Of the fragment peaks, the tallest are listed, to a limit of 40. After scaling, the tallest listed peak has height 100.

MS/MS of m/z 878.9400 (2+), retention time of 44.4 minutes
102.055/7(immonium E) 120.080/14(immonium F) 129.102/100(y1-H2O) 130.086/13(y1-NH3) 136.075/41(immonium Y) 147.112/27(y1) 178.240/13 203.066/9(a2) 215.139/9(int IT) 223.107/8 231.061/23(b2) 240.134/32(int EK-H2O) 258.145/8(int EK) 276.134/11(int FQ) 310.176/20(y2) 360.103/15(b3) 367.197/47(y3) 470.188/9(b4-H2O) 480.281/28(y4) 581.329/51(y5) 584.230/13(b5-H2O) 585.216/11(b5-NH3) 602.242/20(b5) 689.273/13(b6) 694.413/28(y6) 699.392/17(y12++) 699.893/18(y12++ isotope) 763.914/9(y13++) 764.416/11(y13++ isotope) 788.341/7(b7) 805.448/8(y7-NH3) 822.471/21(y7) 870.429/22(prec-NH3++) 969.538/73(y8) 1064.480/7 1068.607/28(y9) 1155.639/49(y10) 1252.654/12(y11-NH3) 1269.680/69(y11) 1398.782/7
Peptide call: DDEKNSVFQITLGYK (confidence 0.99)
Calculated mass: 1755.8679 Da | Mass error: -1.4 ppm | Bonds covered: 13 of 14 | Measured neutral mass: 1755.865 Da | Specificity: one end was not made by the enzyme

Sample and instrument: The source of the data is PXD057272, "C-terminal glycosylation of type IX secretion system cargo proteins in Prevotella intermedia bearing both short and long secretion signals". This sample is of Prevotella intermedia ATCC 25611 = DSM 20706 origin. The sample: strain: ATCC 25611; medium: brain-heart infusion and tryptic soy broth with hemin, vitamin K and cysteine; time: 24 h growth. Enzyme used for proteolysis: trypsin. Acquisition details: instrument Orbitrap Fusion Lumos, fragmentation HCD.